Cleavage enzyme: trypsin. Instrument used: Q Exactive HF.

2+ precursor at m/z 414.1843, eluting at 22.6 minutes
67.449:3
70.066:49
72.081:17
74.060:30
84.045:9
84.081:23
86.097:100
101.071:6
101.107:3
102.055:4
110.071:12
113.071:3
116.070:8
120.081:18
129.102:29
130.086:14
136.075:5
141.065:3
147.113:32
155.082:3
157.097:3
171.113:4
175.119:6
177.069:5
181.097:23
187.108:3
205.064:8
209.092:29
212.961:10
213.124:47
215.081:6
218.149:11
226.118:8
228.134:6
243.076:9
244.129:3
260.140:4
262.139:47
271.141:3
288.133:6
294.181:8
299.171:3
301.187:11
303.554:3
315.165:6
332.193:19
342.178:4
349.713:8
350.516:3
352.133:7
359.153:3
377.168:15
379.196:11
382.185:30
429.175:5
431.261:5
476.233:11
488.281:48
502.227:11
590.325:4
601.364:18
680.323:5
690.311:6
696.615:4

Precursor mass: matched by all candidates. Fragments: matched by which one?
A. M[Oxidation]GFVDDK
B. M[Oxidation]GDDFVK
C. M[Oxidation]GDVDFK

Option: A; peptide: M[Oxidation]GFVDDK. Matched ions (b and y): 7 for A, 3 for B and 4 for C.

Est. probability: 0.99
Labelled peaks: y2 262.14 | y1 147.11 | prec-64^2+ 382.19 | y1-18 129.10 | Imm-K-17 84.08 | Imm-F 120.08 | Imm-V 72.08 | y3 377.17 | y1-17 130.09 | y4 476.23 | b5-64 502.23 | b2 205.06 | b3 352.13 | b3-64 288.13 | y6 680.32 | a2 177.07 | y3-18 359.15 | b2-64 141.07 | y2-18 244.13 | Imm-K 101.11
Likely also present: EPLGVNAK/2 at m/z 414.23, with y2 218.15 | y3 332.19 | y4 431.26 | y5 488.28 | y6 601.36